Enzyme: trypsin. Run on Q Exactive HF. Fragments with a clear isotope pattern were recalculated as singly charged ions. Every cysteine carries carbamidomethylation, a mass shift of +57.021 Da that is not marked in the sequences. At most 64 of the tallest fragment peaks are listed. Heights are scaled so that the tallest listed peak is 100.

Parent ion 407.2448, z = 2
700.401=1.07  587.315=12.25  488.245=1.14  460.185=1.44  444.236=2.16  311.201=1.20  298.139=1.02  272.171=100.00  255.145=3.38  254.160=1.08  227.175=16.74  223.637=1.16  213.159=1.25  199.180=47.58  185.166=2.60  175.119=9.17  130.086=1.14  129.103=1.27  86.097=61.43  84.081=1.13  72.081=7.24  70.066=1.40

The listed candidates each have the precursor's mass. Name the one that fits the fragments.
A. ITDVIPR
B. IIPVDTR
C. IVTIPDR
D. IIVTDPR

Best fit: D

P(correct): 0.99
Peak assignments:
| m/z | ion |
|---|---|
| 175.119 | y1 |
| 272.171 | y2 |
| 488.245 | y4 |
| 587.315 | y5 |
| 700.401 | y6 |
| 227.175 | b2 |
| 254.160 | y2-H2O |
| 255.145 | y2-NH3 |
| 199.180 | a2 |
| 185.166 | IV-CO internal |
| 213.159 | IV internal |
| 70.066 | imm. P |
| 72.081 | imm. V |
| 86.097 | imm. L/I |